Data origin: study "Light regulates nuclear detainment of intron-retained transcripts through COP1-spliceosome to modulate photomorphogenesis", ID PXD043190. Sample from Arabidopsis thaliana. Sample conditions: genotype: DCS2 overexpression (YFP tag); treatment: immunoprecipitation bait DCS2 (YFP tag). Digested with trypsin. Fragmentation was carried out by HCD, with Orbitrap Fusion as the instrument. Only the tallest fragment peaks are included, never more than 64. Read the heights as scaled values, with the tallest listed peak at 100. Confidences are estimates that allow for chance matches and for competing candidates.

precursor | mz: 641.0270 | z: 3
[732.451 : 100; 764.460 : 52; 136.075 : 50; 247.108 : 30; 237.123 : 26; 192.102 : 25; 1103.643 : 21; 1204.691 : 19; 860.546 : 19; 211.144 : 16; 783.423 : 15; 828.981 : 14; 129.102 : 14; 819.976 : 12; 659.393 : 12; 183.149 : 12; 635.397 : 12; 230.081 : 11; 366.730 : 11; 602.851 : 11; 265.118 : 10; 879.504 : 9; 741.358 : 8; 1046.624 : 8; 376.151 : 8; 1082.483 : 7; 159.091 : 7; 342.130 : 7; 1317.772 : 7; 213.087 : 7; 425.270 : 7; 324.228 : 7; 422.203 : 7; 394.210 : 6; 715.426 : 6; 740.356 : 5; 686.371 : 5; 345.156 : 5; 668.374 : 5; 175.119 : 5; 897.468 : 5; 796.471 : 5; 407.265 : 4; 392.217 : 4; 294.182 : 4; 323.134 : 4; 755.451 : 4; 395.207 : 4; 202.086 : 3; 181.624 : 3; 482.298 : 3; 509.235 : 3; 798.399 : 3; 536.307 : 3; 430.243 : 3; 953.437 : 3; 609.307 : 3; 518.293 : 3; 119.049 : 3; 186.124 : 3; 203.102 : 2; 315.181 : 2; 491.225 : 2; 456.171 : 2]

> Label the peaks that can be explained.
m/z 175.12: y1
m/z 635.40: y5
m/z 732.45: y6
m/z 366.73: y6^2
m/z 860.55: y7
m/z 1046.62: y8
m/z 1103.64: y9
m/z 1204.69: y10
m/z 602.85: y10^2
m/z 1317.77: y11
m/z 659.39: y11^2
m/z 764.46: y13^2
m/z 828.98: y14^2
m/z 879.50: y15^2
m/z 265.12: b2
m/z 715.43: y6-17
m/z 755.45: y13-18^2
m/z 819.98: y14-18^2
m/z 247.11: b2-18
m/z 376.15: b3-18
m/z 237.12: a2
m/z 183.15: internal-PL-28
m/z 211.14: internal-PL
m/z 315.18: internal-WK
m/z 324.23: internal-PLL
m/z 345.16: internal-TGW
m/z 482.30: internal-PLLTG
m/z 668.37: internal-PLLTGW
m/z 136.08: imm. Y
m/z 159.09: imm. W

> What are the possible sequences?
  YTEPLLTGWKPPLHIR (99%)

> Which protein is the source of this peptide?
DEAD-box ATP-dependent RNA helicase 35 (RH35, Q9LU46), residues 103 to 118.